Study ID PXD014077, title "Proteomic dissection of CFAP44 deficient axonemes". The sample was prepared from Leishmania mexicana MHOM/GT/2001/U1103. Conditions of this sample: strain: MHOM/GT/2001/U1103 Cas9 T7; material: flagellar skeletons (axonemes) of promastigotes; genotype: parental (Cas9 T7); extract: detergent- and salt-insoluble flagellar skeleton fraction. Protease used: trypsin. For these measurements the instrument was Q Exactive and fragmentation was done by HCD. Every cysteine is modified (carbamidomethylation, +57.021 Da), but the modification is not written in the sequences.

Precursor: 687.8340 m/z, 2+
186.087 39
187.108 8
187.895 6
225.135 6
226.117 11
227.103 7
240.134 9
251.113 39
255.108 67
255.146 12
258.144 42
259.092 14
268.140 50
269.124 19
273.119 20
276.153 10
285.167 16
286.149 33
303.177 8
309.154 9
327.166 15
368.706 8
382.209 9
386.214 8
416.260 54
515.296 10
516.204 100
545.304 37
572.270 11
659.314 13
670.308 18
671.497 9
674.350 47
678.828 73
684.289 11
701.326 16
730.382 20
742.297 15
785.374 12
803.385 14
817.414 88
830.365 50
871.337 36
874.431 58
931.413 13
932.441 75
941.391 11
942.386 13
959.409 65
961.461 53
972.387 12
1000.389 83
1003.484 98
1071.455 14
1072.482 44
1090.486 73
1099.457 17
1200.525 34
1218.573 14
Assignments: 303.177 -> y(2), 416.260 -> y(3), 545.304 -> y(4), 674.350 -> y(5), 803.385 -> y(6), 874.431 -> y(7), 961.461 -> y(8), 1090.486 -> y(9), 285.167 -> b(2), 572.270 -> b(5), 701.326 -> b(6), 830.365 -> b(7), 959.409 -> b(8), 1072.482 -> b(9), 286.149 -> y(2)-NH3, 785.374 -> y(6)-H2O, 268.140 -> b(2)-NH3, 684.289 -> b(6)-NH3, 941.391 -> b(8)-H2O, 942.386 -> b(8)-NH3, 386.214 -> a(3), 931.413 -> a(8), 678.828 -> prec-H2O++, 259.092 -> internal-EE
Candidate: QRESAEEELQR (confidence 99%)
Calculated mass: 1373.6535 Da
Error: -0.1 ppm
Matched intensity: 44%
Backbone bonds with an ion: 8 of 10
Taxon: Leishmania mexicana
Order not shown by the fragments: Q1-R2, Q10-R11